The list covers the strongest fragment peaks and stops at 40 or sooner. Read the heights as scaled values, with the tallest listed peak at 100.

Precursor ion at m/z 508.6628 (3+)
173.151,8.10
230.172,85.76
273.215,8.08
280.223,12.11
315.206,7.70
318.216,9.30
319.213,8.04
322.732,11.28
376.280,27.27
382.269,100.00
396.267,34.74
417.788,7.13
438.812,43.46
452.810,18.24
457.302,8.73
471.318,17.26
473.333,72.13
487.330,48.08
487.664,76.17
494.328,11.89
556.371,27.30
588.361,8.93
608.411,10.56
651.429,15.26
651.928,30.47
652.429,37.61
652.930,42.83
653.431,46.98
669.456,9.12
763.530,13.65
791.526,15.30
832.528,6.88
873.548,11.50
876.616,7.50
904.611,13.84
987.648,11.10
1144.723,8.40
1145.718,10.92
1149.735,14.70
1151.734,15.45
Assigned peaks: 376.280 = y1, 473.333 = y2, 322.732 = b2^2, 791.526 = b3, 396.267 = b3^2, 904.611 = b4, 452.810 = b4^2, 556.371 = y3-64, 669.456 = y4-64, 873.548 = y6-64, 987.648 = b5-64, 763.530 = a3, 876.616 = a4, 487.330 = p-64^3, 230.172 = cleaved tag, 487.664 = p-64^3 iso1
Leading candidate: (tmt)-K(tmt)GFLM(ox)PK(tmt)
Certainty: almost certain
Other candidates: -
Modified residues: a TMT 6/10/11-plex tag on the N-terminus, a TMT 6/10/11-plex tag on K1, oxidation on M5 and a TMT 6/10/11-plex tag on K7; Molecular formula: C63[13C]12H125N12[15N]3O15S; Calculated monoisotopic mass: 1522.9514 Da; Intensity explained: 50%; Backbone bonds with an ion: 5 of 6; Source protein: L-lactate permease (Dhaf_3390, B8G2Q8); Precursor neutral mass: 1522.967 Da; Residues whose order the peaks leave open: K1-G2

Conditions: Origin (species): Desulfitobacterium hafniense DCB-2. Sample details: strain: DCB-2; material: cells; extract: OFF-Gel peptide fraction; fraction: 12. Proteins were proteolysed with trypsin. Instrument and fragmentation method: Orbitrap Fusion Lumos, HCD.